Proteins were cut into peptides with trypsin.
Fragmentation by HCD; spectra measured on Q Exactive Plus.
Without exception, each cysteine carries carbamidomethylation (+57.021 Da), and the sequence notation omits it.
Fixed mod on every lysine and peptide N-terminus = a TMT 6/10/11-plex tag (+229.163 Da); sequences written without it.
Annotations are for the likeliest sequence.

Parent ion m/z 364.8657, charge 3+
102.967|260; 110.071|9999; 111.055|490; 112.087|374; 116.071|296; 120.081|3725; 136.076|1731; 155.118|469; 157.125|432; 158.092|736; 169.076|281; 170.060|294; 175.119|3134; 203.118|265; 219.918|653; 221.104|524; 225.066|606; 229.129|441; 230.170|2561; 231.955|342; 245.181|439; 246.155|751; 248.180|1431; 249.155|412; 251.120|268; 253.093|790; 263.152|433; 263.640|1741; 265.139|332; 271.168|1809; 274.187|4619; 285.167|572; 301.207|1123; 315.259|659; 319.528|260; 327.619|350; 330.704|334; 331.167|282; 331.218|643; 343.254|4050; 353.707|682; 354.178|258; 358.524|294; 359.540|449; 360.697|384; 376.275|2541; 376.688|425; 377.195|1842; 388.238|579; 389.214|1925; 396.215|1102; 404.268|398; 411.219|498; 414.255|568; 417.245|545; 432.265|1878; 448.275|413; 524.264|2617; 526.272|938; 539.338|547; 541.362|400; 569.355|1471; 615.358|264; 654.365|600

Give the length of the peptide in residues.
7 residues long.

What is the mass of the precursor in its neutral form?
1091.575 Da, the result of (m/z minus 1.00728) times 3.

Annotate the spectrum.
ion	m/z
y1 +R	175.119
y2 +A	246.155
y3 +M	377.195
y4 +F	524.264
y5^2 +H	331.167
b1 +T	331.218
b2 +T	432.265
b3^2 +H	285.167
y1-NH3	158.092
y2-NH3	229.129
b2-H2O	414.255
a2	404.268
imm(H)	110.071
imm(R-NH3)	112.087
imm(F)	120.081
cleaved tag	230.170

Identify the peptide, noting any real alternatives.
TTHFMAR
Confidence in the match: 99%

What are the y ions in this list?
y1, y2, y3, y4 and y5.